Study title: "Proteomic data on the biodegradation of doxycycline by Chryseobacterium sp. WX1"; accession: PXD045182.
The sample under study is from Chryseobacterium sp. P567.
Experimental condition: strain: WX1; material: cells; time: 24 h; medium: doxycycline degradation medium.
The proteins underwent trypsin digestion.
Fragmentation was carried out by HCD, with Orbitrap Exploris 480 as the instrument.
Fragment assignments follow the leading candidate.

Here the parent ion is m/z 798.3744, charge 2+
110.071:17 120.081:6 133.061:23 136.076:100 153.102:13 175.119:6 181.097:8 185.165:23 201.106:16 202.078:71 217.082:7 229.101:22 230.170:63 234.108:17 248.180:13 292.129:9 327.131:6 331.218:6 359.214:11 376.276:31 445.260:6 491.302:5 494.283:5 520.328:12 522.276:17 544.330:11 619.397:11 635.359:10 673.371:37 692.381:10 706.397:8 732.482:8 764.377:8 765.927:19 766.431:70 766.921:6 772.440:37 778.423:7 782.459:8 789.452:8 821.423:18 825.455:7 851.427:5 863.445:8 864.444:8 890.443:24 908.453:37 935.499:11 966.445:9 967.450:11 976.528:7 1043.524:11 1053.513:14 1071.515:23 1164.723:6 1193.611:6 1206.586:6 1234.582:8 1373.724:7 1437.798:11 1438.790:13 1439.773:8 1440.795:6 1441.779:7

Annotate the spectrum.
y1: 133.061
Imm-Y: 136.076
y2-NH3: 217.082
whole tag: 230.170
y2: 234.108
a2: 494.283
b2: 522.276
b3: 635.359
b4: 692.381
b5: 821.423
b6-H2O: 890.443
b6: 908.453
a7: 1043.524
b7-H2O: 1053.513
b7: 1071.515
a8: 1206.586
b8: 1234.582

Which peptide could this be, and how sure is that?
{"(tmt)-YELGESYYQTN": 0.99}

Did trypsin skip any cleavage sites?
Missed cleavages: none.